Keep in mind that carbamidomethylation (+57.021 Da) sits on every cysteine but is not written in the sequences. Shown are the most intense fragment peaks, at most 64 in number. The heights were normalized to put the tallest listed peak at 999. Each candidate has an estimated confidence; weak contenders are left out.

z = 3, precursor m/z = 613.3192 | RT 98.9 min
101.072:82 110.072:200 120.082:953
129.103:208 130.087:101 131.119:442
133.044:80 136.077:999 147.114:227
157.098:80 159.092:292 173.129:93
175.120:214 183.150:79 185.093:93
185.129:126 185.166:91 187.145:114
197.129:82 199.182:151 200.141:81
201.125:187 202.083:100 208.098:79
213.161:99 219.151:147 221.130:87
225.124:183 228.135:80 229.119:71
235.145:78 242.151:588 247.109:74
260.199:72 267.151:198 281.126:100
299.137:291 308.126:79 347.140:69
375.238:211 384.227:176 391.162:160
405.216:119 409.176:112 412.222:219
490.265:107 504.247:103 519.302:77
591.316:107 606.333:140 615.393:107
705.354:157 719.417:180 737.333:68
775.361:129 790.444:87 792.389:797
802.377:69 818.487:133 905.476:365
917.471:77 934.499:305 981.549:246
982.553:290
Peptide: SGYTLPSNIISNTDVTR
Certainty: confident
Molecular formula: C78H128N22O29 | Monoisotopic mass: 1836.9218 Da | Error: +7.6 ppm | Intensity explained: 35% | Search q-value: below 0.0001 | Protein: Large ribosomal subunit protein uL4 (RPL4B, A0A1D8PFV1) | Location: 273-289 | Organism: Candida albicans | Precursor neutral mass: 1836.936 Da | Stretches of unproven order: S1-Y3, L5-I9, V15-T16
Fragment annotation: 136.077 imm Y; 175.120 y1; 281.126 internal PSN-H2O; 299.137 internal PSN; 308.126 b3; 375.238 y3; 391.162 b4-H2O; 409.176 b4; 412.222 internal LPSN; 490.265 y4; 504.247 b5-H2O; 591.316 y5; 705.354 y6; 775.361 y7-NH3; 792.389 y7; 802.377 b8-H2O; 905.476 y8

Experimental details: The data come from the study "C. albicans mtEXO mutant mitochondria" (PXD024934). The sample was obtained from Candida albicans. The enzyme used for digestion was trypsin. Peptides were fragmented with HCD and the spectra were recorded on LTQ Orbitrap Elite.